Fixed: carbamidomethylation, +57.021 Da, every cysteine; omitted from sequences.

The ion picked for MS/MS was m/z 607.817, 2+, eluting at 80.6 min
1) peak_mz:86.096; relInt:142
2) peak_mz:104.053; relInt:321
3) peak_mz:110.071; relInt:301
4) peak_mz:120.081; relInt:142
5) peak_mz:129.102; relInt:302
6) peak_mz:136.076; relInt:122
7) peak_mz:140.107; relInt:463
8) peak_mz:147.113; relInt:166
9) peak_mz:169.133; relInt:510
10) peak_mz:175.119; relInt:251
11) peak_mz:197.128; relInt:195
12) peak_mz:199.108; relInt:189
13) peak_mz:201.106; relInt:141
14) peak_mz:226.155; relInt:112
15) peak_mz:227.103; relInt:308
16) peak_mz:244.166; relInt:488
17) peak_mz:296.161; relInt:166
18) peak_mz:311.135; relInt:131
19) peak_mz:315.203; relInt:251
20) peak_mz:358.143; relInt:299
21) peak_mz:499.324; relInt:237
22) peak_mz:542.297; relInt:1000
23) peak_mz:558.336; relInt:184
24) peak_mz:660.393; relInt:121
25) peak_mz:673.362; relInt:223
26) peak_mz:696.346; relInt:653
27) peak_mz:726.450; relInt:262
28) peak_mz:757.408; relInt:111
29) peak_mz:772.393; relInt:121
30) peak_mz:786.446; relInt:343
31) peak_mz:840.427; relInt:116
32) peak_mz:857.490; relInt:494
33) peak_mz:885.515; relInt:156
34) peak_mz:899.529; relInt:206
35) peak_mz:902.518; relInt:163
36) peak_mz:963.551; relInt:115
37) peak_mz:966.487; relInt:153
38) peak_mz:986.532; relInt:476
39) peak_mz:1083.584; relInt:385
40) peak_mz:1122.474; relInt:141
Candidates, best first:
  MPEMNIK[+56.0262]APK: 0.90
Formula: C53H91N13O15S2
Monoisotopic mass: 1213.6199 Da
Matched intensity: 52%
Bonds covered: 8 of 9
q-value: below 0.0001
Taxon: Homo sapiens
Order not shown by the fragments: N5-I6
Assigned peaks: 542.30 y_9++, 857.49 y_7, 244.17 y_2, 986.53 y_8, 1083.58 y_9, 104.05 M immonium, 227.10 int. PE, 129.10 y_1-H2O, 358.14 b_3, 726.45 y_6, 315.20 y_3, 499.32 y_4, 199.11 int. PE-CO, 147.11 y_1, 86.10 L/I immonium, 201.11 a_2, 226.16 y_2-H2O

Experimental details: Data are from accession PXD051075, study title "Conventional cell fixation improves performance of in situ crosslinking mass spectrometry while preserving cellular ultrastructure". Organisms in this study: Escherichia coli and Homo sapiens. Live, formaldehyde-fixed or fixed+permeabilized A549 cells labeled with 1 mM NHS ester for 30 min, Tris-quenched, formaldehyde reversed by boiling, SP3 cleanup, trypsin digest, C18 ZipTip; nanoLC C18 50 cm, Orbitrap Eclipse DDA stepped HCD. Recorded for this sample: strain: A549; material: cells; treatment: no fixation; dose: 1 mM labeling reagent; time: 30 min labeling; medium: Ham's F-12K with 10% FBS. Protein cleavage by trypsin. Mass spectrometer Orbitrap Eclipse, fragmentation HCD.